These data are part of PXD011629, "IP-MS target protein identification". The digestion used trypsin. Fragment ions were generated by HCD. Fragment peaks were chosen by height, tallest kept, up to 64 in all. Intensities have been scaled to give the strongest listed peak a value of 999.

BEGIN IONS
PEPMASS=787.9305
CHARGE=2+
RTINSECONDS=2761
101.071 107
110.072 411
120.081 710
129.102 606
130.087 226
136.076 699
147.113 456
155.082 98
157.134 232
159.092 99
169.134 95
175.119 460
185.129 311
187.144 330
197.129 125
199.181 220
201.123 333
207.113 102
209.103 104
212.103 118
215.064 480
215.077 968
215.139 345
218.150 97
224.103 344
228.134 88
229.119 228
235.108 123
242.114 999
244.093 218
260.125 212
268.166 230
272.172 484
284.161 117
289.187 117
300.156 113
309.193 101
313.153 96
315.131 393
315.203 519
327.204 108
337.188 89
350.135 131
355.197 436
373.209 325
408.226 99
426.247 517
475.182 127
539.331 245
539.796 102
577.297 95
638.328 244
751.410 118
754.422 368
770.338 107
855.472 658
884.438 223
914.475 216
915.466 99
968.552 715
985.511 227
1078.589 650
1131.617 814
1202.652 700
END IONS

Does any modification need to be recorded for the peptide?
No modification to report.

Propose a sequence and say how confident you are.
  ASTIAYLTSQLHAAK 0.99

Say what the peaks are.
* 101.071 = imm(Q)
* 110.072 = imm(H)
* 129.102 = y1-H2O
* 130.087 = y1-NH3
* 136.076 = imm(Y)
* 147.113 = y1
* 157.134 = int. IA-CO
* 185.129 = int. IA
* 187.144 = int. TI-CO
* 197.129 = int. TI-H2O
* 201.123 = y2-NH3
* 207.113 = int. AY-CO
* 209.103 = int. HA
* 215.139 = int. TI
* 218.150 = y2
* 235.108 = int. AY
* 242.114 = b3-H2O
* 260.125 = b3
* 289.187 = y3
* 355.197 = b4-H2O
* 373.209 = b4
* 426.247 = y4
* 539.331 = y5
* 754.422 = y7
* 855.472 = y8
* 968.552 = y9
* 1131.617 = y10
* 1202.652 = y11

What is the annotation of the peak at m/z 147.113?
Assignment for m/z 147.113: y1, i.e. the last residue (K), charge 1+.

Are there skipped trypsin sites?
None.

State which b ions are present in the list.
b3 and b4.

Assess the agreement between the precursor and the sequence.
The mass error is 0.0 ppm, as the calculated m/z is 787.9305.